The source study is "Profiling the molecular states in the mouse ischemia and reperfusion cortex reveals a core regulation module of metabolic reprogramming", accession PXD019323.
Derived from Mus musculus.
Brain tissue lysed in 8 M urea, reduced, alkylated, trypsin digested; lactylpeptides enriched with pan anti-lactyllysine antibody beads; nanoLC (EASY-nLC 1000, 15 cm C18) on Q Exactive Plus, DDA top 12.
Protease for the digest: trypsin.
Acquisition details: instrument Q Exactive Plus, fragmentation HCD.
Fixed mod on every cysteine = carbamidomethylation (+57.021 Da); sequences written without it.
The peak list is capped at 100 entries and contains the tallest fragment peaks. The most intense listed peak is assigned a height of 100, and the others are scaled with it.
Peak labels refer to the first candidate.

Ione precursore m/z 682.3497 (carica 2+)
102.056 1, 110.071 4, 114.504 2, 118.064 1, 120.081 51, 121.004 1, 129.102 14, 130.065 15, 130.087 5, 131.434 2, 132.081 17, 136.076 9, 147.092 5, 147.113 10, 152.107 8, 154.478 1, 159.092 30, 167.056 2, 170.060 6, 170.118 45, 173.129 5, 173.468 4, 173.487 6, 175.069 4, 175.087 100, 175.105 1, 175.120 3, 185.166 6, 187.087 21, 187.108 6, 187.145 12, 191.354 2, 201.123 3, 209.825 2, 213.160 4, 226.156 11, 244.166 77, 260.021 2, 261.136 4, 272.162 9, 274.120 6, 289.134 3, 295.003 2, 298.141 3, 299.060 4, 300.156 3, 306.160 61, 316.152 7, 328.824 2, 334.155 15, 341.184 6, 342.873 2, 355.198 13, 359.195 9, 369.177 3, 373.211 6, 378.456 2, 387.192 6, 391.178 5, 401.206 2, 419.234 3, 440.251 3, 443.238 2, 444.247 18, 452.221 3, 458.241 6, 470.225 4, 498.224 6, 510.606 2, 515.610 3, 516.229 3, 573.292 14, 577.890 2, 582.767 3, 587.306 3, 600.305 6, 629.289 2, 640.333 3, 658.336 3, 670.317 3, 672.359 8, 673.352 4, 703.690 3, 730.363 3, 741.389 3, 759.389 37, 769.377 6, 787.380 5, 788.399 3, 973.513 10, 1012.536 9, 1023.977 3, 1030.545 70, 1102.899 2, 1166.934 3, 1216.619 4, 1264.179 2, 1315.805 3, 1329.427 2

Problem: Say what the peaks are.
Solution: 147.113 (y1 +K) | 244.166 (y2 +P) | 373.211 (y3 +E) | 444.247 (y4 +A) | 573.292 (y5 +E) | 672.359 (y6 +V) | 759.389 (y7 +S) | 973.513 (y8 +K[hydroxyisobutyryl]) | 1030.545 (y9 +G) | 1216.619 (y10 +W) | 334.155 (b2 +FW) | 391.178 (b3 +G) | 129.102 (y1-H2O) | 130.087 (y1-NH3) | 226.156 (y2-H2O) | 355.198 (y3-H2O) | 1012.536 (y9-H2O) | 600.305 (y10-NH3²⁺) | 587.306 (b4-H2O) | 452.221 (b7-NH3²⁺) | 306.160 (a2) | 673.352 (prec-H2O²⁺) | 187.108 (int. SV) | 272.162 (int. GK[hydroxyisobutyryl]) | 298.141 (int. AEP) | 300.156 (int. VEA) | 316.152 (int. SVE) | 341.184 (int. GK[hydroxyisobutyryl]S-H2O) | 359.195 (int. GK[hydroxyisobutyryl]S) | 458.241 (int. WGK[hydroxyisobutyryl]) | 102.056 (Imm-E) | 120.081 (Imm-F) | 159.092 (Imm-W)

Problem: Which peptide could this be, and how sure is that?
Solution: FWGK[hydroxyisobutyryl]SVEAEPK (prob. 90%)

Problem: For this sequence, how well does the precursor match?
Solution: Theoretical m/z = 682.3483, thus error = +2.1 ppm.